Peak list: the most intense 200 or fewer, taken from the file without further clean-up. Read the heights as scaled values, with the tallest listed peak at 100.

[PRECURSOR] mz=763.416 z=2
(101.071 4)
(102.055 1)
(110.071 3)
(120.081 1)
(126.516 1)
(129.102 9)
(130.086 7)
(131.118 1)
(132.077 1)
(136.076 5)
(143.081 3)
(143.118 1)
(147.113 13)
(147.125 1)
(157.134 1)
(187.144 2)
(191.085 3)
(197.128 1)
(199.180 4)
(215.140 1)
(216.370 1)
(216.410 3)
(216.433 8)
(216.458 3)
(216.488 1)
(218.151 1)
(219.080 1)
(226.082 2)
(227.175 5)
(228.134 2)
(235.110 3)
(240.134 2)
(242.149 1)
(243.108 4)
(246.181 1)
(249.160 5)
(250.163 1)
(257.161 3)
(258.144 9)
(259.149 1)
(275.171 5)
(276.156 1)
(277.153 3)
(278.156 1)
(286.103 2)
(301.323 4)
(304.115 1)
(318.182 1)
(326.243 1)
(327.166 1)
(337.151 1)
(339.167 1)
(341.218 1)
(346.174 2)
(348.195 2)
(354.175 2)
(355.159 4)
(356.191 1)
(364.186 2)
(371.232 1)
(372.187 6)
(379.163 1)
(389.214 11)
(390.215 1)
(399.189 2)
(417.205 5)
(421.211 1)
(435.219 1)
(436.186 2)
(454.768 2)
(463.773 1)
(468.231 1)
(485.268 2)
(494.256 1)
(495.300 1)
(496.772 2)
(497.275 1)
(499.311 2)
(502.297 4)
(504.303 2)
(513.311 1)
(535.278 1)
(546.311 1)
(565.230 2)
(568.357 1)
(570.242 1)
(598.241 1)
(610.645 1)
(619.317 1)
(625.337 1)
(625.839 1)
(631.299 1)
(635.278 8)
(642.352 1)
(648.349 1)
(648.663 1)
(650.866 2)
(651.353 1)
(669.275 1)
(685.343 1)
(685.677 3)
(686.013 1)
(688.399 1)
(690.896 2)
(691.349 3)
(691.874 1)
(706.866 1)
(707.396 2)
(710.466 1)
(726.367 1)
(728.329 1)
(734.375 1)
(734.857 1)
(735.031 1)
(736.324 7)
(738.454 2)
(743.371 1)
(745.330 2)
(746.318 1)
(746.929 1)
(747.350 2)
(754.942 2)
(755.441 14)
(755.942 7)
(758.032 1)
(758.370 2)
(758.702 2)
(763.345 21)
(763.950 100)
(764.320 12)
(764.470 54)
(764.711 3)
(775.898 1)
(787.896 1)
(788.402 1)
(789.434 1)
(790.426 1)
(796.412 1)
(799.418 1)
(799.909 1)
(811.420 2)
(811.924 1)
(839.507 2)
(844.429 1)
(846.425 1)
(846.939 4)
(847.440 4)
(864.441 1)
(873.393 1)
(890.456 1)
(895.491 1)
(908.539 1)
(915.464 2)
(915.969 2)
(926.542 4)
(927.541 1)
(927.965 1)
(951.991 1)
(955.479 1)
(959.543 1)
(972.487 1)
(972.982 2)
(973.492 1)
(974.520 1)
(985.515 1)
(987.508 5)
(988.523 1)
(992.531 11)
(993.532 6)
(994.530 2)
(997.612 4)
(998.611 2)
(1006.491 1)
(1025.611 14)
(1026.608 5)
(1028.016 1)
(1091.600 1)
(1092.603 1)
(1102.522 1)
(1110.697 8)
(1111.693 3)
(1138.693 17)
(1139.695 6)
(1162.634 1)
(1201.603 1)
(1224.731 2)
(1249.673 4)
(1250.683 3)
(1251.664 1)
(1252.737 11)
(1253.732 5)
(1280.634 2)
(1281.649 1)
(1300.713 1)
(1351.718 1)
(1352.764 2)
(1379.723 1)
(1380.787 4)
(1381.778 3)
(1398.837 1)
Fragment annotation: 147.113: y(1)+, 246.181: y(2)+, 895.491: y(8)+, 992.531: y(9)+, 496.772: y(9)++, 1091.600: y(10)+, 546.311: y(10)++, 1162.634: y(11)+, 1249.673: y(12)+, 625.337: y(12)++, 706.866: y(13)++, 277.153: b(2)+, 364.186: b(3)+, 435.219: b(4)+, 1280.634: b(12)+, 1379.723: b(13)+, 129.102: y(1)-H2O+, 130.086: y(1)-NH3+, 974.520: y(9)-H2O+, 346.174: b(3)-H2O+, 417.205: b(4)-H2O+, 249.160: a(2)+, 1351.718: a(13)+, 120.081: F immonium, 136.076: Y immonium, 250.163: a(2)+ 13C, 278.156: b(2)+ 13C, 497.275: y(9)++ 13C, 625.839: y(12)++ 13C, 993.532: y(9)+ 13C, 994.530: y(9)+ 13C2, 1092.603: y(10)+ 13C, 1250.683: y(12)+ 13C
Match: LYSAVPGRSFMAVK - 90%
PTMs: none | Calculated monoisotopic mass: 1524.8123 Da | Cleavages seen: 8 of 13 | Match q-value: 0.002 | Species: Mus musculus | Neutral mass: 1524.817 Da
Looks chimeric with: SMQNHAAVFRVGSVLQEGCEK, charge 3, m/z 764.04; its peaks: 219.080: b(2)+, 276.156: y(2)+, 379.163: y(3)+, 436.186: y(4)+, 565.230: y(5)+, 598.241: b(5)+, 669.275: b(6)+

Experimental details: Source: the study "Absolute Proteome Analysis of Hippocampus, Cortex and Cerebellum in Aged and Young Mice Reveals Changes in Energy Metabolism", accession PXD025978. Sample from Mus musculus. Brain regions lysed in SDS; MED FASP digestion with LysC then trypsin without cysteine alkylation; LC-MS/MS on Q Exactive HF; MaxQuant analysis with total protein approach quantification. Conditions of this sample: strain: C57BL/10J; extract: SDS lysate, MED FASP LysC and trypsin digest. Digestion: trypsin. Setup: Q Exactive HF, HCD.